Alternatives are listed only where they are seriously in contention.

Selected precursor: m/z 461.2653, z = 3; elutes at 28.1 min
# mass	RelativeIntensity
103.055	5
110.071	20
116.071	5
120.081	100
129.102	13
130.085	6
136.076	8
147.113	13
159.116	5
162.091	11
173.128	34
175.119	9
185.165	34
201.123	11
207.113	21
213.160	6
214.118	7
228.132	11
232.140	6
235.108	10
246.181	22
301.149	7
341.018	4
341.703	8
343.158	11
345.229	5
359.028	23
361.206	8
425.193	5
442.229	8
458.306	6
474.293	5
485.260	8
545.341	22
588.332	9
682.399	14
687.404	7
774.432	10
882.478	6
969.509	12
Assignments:
175.119 y_1+ +R
232.140 y_2+ +G
458.306 y_4+ +II
545.341 y_5+ +S
682.399 y_6+ +H
341.703 y_6++
882.478 y_8+ +GE[Methyl]
969.509 y_9+ +S
485.260 y_9++
213.160 b_2+ +VI
185.165 a_2+
110.071 immonium H
Candidates:
1) VISLSGE[Methyl]HSIIGR | 0.90
Formula: C60H104N18O19
Calculated mass: 1380.7725 Da
Error: +1.1 ppm
Bonds covered: 8 of 12
Species: Mus musculus
Order taken from the database: V1-I2, S3-L4, G6-E7

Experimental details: Taxon: Mus musculus. The proteins underwent trypsin digestion. Data were collected with HCD fragmentation on LTQ Orbitrap Velos.